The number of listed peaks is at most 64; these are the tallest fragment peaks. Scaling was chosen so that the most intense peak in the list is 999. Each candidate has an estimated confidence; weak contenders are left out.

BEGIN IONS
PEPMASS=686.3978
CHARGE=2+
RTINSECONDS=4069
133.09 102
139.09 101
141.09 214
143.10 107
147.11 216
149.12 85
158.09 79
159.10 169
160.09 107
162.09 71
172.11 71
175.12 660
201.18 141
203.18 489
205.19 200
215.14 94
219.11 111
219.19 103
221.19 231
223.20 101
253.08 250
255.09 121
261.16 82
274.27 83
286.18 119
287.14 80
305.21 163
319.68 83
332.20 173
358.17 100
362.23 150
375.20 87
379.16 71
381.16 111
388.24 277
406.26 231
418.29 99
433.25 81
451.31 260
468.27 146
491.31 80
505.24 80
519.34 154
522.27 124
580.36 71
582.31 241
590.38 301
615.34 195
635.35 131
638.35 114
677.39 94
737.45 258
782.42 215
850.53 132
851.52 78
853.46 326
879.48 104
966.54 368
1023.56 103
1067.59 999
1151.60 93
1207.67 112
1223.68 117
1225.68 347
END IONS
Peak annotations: 175.12 (y1 +R) | 375.20 (y3 +AE) | 522.27 (y4 +F) | 635.35 (y5 +L) | 782.42 (y6 +F) | 853.46 (y7 +A) | 966.54 (y8 +L) | 406.26 (b1 +[iTRAQ8plex]-T) | 519.34 (b2 +L) | 590.38 (b3 +A) | 737.45 (b4 +F) | 850.53 (b5 +L) | 158.09 (y1-NH3) | 287.14 (y2-NH3) | 358.17 (y3-NH3) | 505.24 (y4-NH3) | 677.39 (precursor-H2O²⁺) | 332.20 (internal LAF)
Rank 1: [iTRAQ8plex]-TLAFLFAER
Estimated probability: 99%
Mods: an iTRAQ 8-plex tag on the N-terminus | Monoisotopic mass: 1370.7865 Da | Precursor error: -4.0 ppm | Order not shown by the fragments: A7-E8

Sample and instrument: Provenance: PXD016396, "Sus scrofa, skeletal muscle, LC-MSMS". Sample from Sus scrofa domesticus. Conditions of this sample: run type: fraction series; strain: Duroc x Landrace x Large White crossbred; material: longissimus dorsi skeletal muscle; multiplexed diets: control (1.31% lysine), lysine deficiency (0.83% lysine), lysine rescue, pooled reference; fraction: 14. The sample was digested using trypsin. The instrument was Orbitrap Fusion, and the fragmentation method was HCD.